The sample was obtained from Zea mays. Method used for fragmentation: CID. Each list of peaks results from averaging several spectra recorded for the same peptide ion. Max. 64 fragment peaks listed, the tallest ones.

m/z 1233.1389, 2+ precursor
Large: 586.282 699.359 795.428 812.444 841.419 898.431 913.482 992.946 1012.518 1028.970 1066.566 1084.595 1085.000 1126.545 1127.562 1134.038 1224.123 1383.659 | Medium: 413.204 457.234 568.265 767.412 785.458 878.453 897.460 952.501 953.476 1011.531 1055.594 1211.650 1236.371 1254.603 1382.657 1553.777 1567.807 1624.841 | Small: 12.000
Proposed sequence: NQLTELITGLGAQDLGPMSLGLSH
Match confidence: 0.99
Runners-up: none
Modified residues: none
Formula: C106H177N29O36S
Calculated monoisotopic mass: 2464.2632 Da
Matched intensity: 67%
Bonds covered: 12 of 23
Peak annotations: 413.204 [y4], 841.419 [y8], 898.431 [y9], 1011.531 [y10], 1126.545 [y11], 1254.603 [y12], 1382.657 [y14], 457.234 [b4], 586.282 [b5], 699.359 [b6], 812.444 [b7], 913.482 [b8], 1211.650 [b12], 1567.807 [b15], 1624.841 [b16], 568.265 [b5-H2O], 795.428 [b7-NH3], 952.501 [b9-H2O], 953.476 [b9-NH3], 1066.566 [b10-NH3], 1224.123 [parent-H2O^2+], 1127.562 [y11 M+1]